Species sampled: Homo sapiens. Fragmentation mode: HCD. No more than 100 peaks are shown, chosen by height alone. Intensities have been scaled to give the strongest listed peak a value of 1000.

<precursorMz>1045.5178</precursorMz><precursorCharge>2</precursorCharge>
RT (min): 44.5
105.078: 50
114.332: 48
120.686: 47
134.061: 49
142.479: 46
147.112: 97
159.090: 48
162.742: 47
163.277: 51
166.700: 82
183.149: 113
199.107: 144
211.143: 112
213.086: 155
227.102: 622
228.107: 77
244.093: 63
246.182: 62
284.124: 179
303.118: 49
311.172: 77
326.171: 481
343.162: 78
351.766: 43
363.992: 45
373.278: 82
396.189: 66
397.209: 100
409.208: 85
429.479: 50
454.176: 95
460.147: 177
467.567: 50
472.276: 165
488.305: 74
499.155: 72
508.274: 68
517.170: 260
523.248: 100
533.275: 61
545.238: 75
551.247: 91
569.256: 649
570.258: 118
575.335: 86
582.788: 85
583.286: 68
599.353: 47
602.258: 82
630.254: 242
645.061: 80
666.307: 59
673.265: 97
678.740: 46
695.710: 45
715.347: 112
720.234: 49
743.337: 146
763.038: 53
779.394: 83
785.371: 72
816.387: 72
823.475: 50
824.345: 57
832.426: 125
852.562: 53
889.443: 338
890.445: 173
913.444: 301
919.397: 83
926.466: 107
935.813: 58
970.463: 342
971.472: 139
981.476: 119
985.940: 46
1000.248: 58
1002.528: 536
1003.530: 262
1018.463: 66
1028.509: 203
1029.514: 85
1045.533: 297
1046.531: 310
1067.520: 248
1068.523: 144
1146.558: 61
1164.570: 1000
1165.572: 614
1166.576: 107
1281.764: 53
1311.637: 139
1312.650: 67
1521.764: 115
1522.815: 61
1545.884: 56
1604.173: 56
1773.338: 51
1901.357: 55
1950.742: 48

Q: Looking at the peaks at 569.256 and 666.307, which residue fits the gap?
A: The spacing comes out at 97.051. That corresponds to proline (P), residue mass 97.053.

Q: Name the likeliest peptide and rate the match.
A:
  PEVAGDPIFPPGPPSC(cam)PEVK (high)

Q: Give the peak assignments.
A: 147.11 y1; 246.18 y2; 472.28 y4; 816.39 y7; 913.44 y8; 970.46 y9; 1067.52 y10; 1164.57 y11; 582.79 y11^2+; 1311.64 y12; 1521.76 y14; 227.10 b2; 326.17 b3; 397.21 b4; 569.26 b6; 666.31 b7; 779.39 b8; 926.47 b9; 1146.56 y11-H2O; 551.25 b6-H2O; 199.11 a2; 183.15 internal PI-CO; 211.14 internal PI; 213.09 internal DP; 244.09 internal AGD; 343.16 internal VAGD; 533.28 internal PPGPPS; 228.11 b2 iso1; 570.26 b6 iso1; 583.29 y11^2+ iso1; 971.47 y9 iso1; 1068.52 y10 iso1; 1165.57 y11 iso1; 1166.58 y11 iso2; 1312.65 y12 iso1

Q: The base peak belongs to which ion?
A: The peak at m/z 1164.570 belongs to y11, i.e. the last 11 residues (PPGPPSCPEVK), charge 1+.